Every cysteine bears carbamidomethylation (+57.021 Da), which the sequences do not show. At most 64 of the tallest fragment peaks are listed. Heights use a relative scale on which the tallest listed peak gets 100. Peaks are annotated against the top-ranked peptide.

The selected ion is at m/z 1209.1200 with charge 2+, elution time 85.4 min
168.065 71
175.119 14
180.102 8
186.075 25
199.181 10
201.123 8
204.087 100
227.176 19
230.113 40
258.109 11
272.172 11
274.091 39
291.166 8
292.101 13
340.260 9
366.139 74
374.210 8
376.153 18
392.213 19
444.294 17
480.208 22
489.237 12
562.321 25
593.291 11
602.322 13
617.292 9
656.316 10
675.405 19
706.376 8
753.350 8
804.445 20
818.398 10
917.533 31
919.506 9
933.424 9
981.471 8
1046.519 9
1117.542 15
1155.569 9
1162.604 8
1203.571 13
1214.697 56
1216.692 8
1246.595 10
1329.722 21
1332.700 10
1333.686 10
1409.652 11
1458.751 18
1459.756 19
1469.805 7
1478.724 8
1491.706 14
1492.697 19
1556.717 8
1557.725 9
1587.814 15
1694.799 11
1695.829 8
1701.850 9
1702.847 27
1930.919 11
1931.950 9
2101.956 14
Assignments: a2 199.181, b2 227.176, y3 291.166, b3 340.260, internal LLM[+15.9949] 374.210, internal LM[+15.9949]D 376.153, y4 392.213, internal LLM[+15.9949]D 489.237, y6 562.321, b5 602.322, y7 675.405, y8 804.445, y9 917.533, y12 1214.697, y13 1329.722, y15 1587.814, y16 1702.847
Sequences that fit:
#1 ILLM[+15.9949]DLN[+0.9840]EEDPTVLELGITGSK 95%
Modifications: oxidation on M4 and deamidation on N7
Chemical formula: C105H177N23O39S
Calculated mass: 2416.2295 Da
Precursor mass error: -1.7 ppm
Backbone bonds with an ion: 13 of 21
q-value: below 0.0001
Protein match: Serum paraoxonase/arylesterase 1 (PON1, P27169)

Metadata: Sample: Homo sapiens. Sample details: material: depleted plasma; treatment: adalimumab; clinical group: axial spondyloarthritis, non-responder. The peptides result from digestion with trypsin. The peptides were measured on Q Exactive HF.